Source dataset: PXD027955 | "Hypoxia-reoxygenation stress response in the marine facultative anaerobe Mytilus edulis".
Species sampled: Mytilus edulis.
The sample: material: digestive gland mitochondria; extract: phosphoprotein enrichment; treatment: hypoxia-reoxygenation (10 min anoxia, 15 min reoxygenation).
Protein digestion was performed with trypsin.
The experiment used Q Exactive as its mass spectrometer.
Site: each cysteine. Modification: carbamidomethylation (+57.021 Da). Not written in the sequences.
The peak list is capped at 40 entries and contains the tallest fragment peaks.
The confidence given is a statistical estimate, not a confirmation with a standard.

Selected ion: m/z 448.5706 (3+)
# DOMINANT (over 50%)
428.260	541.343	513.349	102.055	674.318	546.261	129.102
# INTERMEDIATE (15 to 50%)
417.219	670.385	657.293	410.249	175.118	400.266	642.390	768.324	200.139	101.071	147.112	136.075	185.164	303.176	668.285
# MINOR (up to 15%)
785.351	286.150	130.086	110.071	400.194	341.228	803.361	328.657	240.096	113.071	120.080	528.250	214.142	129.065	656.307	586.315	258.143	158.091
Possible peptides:
* RLASLEQENQR, 0.99
Monoisotopic mass: 1342.6953 Da; From protein: Mitochondrial fission factor (MEDL_50433, A0A8S3U2X7); Residues: 188-198; Species: Mytilus edulis; Precursor neutral mass: 1342.690 Da; Order not fixed by the main ion series: R1-A3
What each peak is:
ion	m/z
Q immonium	101.071
E immonium	102.055
y1-NH3	158.091
y1	175.118
y2-NH3	286.150
y2	303.176
y5-H2O++	328.657
b3	341.228
y3-NH3	400.194
a4	400.266
b4-H2O	410.249
y3	417.219
b4	428.260
a5	513.349
y4-H2O	528.250
b5	541.343
y4	546.261
a6	642.390
y5-H2O	656.307
y5-NH3	657.293
b6	670.385
y5	674.318
y6-H2O	785.351
y6	803.361